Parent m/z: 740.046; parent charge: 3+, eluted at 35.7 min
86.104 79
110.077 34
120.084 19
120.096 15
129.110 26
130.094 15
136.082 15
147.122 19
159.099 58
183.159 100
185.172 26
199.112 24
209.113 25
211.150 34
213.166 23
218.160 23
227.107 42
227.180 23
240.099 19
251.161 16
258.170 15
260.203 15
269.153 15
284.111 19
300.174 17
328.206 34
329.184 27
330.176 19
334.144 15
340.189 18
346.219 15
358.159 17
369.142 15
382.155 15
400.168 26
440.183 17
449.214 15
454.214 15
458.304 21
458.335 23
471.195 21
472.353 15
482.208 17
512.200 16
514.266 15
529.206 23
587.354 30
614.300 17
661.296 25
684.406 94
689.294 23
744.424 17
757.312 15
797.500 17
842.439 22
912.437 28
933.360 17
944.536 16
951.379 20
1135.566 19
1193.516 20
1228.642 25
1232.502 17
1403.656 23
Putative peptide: IAPLFGFEAHFDEIWVQAK
Reliability: 60%
Close rivals: none
Neutral mass: 2217.116 Da
Peak assignments: 1135.566 y9, 912.437 y15 2+, 329.184 y3-NH3

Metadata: Experimental condition: organism: Helicobacter pylori. The digest was prepared with trypsin.